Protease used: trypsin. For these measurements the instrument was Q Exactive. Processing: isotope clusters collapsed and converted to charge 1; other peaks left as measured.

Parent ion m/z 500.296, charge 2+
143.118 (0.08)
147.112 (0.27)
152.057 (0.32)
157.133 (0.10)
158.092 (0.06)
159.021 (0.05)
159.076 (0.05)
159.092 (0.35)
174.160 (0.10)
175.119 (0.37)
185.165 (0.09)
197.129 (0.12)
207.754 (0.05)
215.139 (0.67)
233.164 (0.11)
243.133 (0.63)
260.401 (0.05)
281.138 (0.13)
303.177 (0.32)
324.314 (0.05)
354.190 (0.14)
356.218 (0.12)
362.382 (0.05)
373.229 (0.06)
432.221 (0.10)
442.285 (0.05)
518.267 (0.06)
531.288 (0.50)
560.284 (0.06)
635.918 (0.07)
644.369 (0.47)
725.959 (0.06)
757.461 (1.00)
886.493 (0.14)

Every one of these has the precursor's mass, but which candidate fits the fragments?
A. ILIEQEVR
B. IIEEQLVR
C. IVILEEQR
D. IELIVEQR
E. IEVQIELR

D.

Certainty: 99%
Peak assignments:
m/z 158.09: y1-17
m/z 175.12: y1
m/z 215.14: a2
m/z 243.13: b2
m/z 303.18: y2
m/z 356.22: b3
m/z 432.22: y3
m/z 531.29: y4
m/z 644.37: y5
m/z 757.46: y6
m/z 886.49: y7